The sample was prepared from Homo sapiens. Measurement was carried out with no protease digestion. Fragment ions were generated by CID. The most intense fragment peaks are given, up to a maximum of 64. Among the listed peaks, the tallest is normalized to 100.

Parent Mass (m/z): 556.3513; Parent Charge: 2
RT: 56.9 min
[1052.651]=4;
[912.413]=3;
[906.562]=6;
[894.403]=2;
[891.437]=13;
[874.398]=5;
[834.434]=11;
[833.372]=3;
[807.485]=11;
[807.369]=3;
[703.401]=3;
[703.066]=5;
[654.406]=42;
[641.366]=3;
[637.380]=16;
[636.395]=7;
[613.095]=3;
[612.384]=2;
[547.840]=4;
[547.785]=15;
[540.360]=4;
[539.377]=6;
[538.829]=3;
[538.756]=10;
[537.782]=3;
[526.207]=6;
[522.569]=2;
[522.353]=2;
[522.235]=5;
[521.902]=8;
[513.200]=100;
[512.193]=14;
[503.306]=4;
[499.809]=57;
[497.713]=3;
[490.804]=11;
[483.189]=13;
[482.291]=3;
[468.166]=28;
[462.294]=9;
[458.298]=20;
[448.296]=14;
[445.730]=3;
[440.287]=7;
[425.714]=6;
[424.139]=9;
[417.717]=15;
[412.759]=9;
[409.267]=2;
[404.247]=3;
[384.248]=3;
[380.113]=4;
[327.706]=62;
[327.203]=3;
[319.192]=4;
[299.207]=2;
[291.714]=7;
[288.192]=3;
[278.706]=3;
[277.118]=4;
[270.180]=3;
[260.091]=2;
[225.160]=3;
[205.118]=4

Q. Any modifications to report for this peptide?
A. No modifications to list.

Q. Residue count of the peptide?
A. 10 residues in total.

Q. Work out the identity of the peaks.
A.
288.192 y3 +VGL
458.298 y5 +LG
539.377 b4
654.406 b5 +D
327.706 b5^2
384.248 b6^2 +L
412.759 b7^2 +G
462.294 b8^2 +V
490.804 b9^2 +G
270.180 y3-H2O
327.203 y4-H2O
409.267 b3-NH3
522.353 b4-NH3
636.395 b5-H2O
637.380 b5-NH3
319.192 b5-NH3^2
807.485 b7-NH3
404.247 b7-NH3^2
482.291 b9-NH3^2
547.840 prec-NH3^2

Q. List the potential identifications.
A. RRLIDLGVGL
Reliability: very strong

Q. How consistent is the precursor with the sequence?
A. Theory gives m/z 556.3509; the error is then +0.6 ppm.

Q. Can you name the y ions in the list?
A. y3 and y5.